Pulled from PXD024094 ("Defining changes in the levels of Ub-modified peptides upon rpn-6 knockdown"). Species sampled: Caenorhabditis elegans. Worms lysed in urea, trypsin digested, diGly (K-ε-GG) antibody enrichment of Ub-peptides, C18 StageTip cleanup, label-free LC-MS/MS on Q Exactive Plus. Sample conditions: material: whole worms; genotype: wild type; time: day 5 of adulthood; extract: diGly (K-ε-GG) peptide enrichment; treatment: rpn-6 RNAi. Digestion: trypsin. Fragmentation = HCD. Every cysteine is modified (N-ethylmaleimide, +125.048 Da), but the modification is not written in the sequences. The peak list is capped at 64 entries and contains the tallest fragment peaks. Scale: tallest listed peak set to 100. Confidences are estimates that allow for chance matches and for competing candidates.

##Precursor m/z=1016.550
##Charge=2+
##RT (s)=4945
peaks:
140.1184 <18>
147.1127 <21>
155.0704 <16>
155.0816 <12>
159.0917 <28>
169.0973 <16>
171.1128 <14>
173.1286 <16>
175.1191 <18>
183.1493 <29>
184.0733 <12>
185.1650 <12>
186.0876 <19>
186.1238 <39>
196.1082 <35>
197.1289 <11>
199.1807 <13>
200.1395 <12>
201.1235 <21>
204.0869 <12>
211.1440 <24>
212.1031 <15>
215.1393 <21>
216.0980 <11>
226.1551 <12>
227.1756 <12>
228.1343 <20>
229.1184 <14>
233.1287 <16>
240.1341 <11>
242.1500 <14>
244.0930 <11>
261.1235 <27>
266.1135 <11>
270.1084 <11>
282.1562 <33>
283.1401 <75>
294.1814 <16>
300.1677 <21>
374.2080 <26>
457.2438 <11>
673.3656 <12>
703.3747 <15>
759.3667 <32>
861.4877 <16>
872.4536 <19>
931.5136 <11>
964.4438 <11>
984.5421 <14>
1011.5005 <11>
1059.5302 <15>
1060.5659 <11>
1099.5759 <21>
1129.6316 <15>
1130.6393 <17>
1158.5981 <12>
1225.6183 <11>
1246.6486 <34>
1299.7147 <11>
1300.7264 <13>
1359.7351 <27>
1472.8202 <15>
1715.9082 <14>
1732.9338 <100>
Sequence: NGKPYLIFNIITNSYFK (99%)
Modified residues: none | Calculated monoisotopic mass: 2031.0829 Da | Bonds covered: 10 of 16 | From protein: Single-stranded DNA-binding protein, mitochondrial (mtss-1, P34496) | Residues: 74-90 | Neutral mass: 2031.085 Da
Annotated peaks:
  147.1127 y1
  282.1562 b3-H2O
  283.1401 b3-NH3
  294.1814 y2
  300.1677 b3
  374.2080 PYL internal
  457.2438 y3
  673.3656 b6
  759.3667 y6
  872.4536 y7
  1099.5759 y9
  1246.6486 y10
  1359.7351 y11
  1472.8202 y12
  1715.9082 y14-NH3
  1732.9338 y14